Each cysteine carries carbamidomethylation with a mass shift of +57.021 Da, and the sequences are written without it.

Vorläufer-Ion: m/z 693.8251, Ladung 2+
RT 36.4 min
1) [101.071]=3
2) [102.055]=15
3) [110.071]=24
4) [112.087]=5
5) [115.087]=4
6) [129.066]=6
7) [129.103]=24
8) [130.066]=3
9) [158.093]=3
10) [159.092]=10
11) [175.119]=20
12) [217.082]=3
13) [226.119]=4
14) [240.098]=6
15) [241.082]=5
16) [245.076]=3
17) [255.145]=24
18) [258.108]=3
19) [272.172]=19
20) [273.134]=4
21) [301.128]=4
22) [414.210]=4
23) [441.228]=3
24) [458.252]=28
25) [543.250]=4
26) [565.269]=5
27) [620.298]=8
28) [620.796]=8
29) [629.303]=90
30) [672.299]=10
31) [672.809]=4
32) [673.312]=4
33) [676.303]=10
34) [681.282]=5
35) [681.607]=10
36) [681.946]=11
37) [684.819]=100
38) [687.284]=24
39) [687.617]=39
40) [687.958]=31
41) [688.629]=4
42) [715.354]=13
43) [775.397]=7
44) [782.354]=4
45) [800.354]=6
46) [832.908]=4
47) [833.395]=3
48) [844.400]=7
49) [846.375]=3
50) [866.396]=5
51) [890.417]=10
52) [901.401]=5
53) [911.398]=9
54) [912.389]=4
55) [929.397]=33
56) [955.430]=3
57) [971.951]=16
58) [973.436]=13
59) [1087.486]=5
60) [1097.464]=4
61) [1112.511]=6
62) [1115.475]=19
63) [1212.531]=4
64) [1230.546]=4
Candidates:
1. EQREEQEWPR | 99%
PTMs: none; Elemental formula: C58H87N19O21; Mass error: +2.3 ppm; Cleavages seen: 9 of 9; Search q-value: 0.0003; Order taken from the database: none
Matched peaks:
Imm-Q 101.071
a(1) 102.055
Imm-R-NH3 112.087
y(1)-NH3 158.093
Imm-W 159.092
y(1) 175.119
b(2)-H2O 240.098
b(2)-NH3 241.082
y(2)-NH3 255.145
b(2) 258.108
y(2) 272.172
b(3) 414.210
y(3)-NH3 441.228
y(3) 458.252
b(4) 543.250
y(8)^2 565.269
y(9)-H2O^2 620.298
y(9)-H2O^2 isotope 620.796
y(9)^2 629.303
b(5) 672.299
parent-H2O^2 684.819
y(5) 715.354
b(6) 800.354
y(6) 844.400
a(7) 901.401
b(7) 929.397
y(7)-H2O 955.430
y(7) 973.436
a(8) 1087.486
b(8)-H2O 1097.464
y(8)-NH3 1112.511
b(8) 1115.475
b(9) 1212.531

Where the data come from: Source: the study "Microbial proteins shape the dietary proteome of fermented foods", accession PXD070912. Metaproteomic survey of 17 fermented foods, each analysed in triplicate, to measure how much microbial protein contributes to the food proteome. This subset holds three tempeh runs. The sample: material: tempeh; extract: SDS lysate, S-Trap tryptic peptides. Proteins were cut into peptides with trypsin. MS instrument: Orbitrap Exploris 480 | fragmentation: HCD.